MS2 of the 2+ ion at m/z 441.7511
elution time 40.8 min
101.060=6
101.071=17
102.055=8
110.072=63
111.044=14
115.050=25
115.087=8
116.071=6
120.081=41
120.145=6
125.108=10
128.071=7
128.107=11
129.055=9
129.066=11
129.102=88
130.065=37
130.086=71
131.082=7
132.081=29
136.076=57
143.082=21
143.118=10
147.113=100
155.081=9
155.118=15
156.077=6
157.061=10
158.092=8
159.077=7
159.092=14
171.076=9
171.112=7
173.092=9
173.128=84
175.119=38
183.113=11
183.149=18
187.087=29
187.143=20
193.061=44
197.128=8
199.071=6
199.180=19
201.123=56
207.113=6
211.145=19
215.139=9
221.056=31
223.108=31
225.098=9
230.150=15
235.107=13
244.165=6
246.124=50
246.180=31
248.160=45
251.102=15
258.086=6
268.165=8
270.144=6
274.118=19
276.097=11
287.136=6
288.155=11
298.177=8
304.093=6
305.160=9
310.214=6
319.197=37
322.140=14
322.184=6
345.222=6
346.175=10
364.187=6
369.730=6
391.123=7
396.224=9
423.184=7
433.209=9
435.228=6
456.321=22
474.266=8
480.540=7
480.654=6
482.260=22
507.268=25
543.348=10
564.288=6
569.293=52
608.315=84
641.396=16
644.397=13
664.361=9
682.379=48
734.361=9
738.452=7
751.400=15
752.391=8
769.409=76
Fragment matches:
m/z 147.113: y1
m/z 248.160: y2
m/z 319.197: y3
m/z 482.260: y4
m/z 569.293: y5
m/z 682.379: y6
m/z 769.409: y7
m/z 201.123: b2
m/z 129.102: y1-H2O
m/z 130.086: y1-NH3
m/z 230.150: y2-H2O
m/z 664.361: y6-H2O
m/z 751.400: y7-H2O
m/z 183.113: b2-H2O
m/z 173.128: a2
m/z 270.144: SLS-H2O internal
m/z 288.155: SLS internal
m/z 322.140: SYA internal
m/z 346.175: LSY-H2O internal
m/z 364.187: LSY internal
m/z 136.076: imm(Y)
Match: LSLSYATK - near certain, 99%
Precursor error: +2.1 ppm
Backbone bonds with an ion: 7 of 7
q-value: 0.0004
Measured neutral mass: 881.488 Da

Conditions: Sample from Drosophila melanogaster. Digestion of the proteins employed trypsin. The measurements used Q Exactive as the mass spectrometer and HCD for fragmentation.